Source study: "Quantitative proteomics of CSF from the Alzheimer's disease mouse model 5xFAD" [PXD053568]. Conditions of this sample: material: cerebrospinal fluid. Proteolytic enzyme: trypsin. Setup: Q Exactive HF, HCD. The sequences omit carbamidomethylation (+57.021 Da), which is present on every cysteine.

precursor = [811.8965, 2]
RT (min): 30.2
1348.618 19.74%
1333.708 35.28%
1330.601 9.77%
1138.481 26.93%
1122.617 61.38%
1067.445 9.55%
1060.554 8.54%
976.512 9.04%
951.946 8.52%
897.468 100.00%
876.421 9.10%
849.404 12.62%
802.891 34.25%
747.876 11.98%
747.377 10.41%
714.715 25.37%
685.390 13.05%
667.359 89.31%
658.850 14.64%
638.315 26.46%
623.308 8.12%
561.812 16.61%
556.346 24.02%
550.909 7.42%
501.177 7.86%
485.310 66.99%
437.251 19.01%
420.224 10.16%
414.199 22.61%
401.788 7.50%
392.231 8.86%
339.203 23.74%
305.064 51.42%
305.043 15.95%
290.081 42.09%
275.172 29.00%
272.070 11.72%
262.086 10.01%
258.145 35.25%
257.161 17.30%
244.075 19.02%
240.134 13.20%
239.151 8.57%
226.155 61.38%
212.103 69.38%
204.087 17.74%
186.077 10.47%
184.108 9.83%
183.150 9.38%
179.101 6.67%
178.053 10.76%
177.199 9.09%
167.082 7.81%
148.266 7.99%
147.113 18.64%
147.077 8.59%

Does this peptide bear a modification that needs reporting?
Negative.

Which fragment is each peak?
{"147.11": "y1", "184.11": "int. PN-CO", "212.10": "int. PN", "226.16": "int. PK", "257.16": "y2-H2O", "258.15": "y2-NH3", "262.09": "a2", "272.07": "b2-H2O", "275.17": "y2", "290.08": "b2", "339.20": "int. PLQ", "437.25": "int. PNPK", "485.31": "y4", "501.18": "b4", "556.35": "y5", "561.81": "y10(2+)", "623.31": "int. PDEAPL", "638.32": "int. PKPDEA", "658.85": "y12-NH3(2+)", "667.36": "y12(2+)", "685.39": "y6", "747.38": "y13(2+)", "747.88": "y13(2+) isotope", "802.89": "prec-H2O(2+)", "897.47": "y8", "1067.45": "b9", "1122.62": "y10", "1138.48": "b10", "1330.60": "b12-H2O", "1333.71": "y12", "1348.62": "b12"}

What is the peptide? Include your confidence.
ECPNPKPDEAPLQK
Estimated probability: 0.99

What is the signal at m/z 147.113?
m/z 147.113 is assigned as y1, that is, the last residue (K), charge 1+.

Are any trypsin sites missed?
No, none.